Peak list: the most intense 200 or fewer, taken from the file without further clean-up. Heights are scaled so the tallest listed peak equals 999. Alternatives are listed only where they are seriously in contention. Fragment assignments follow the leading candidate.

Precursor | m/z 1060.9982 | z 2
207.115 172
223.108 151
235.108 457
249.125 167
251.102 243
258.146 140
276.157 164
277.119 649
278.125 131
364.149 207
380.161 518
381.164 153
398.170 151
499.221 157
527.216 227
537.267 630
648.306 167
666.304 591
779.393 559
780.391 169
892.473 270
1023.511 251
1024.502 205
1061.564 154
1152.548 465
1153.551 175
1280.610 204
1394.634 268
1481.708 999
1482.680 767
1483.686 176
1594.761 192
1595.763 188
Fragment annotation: 276.157 y2 | 537.267 y4 | 666.304 y5 | 779.393 y6 | 892.473 y7 | 1023.511 y8 | 1152.548 y9 | 1280.610 y10 | 1394.634 y11 | 1481.708 y12 | 1594.761 y13 | 251.102 b2 | 398.170 b3 | 527.216 b4 | 258.146 y2-18 | 648.306 y5-18 | 380.161 b3-18 | 223.108 a2 | 235.108 SF internal | 277.119 FE internal | 364.149 SFE internal | 278.125 FE internal M+1 | 381.164 b3-18 M+1 | 780.391 y6 M+1 | 1153.551 y9 M+1 | 1595.763 y13 M+1
Peptide: YSFEISNQEMLLENFEK
Confidence in the match: 0.99
Close rivals: nothing close
Modified residues: none
Theoretical neutral mass: 2119.9772 Da
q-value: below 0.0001
Protein: Glycine--tRNA ligase alpha subunit (glyQ, Q8CWY6)
Position in protein: 203-219
Species: Streptococcus mutans

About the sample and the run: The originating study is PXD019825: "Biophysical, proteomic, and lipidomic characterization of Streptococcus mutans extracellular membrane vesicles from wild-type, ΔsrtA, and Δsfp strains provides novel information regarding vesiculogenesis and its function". Taxon: Streptococcus mutans serotype C. Conditions of this sample: material: cytoplasmic membrane; medium: Terleckyj defined medium; genotype: sfp deletion. The protease here was trypsin. The data come from Q Exactive HF.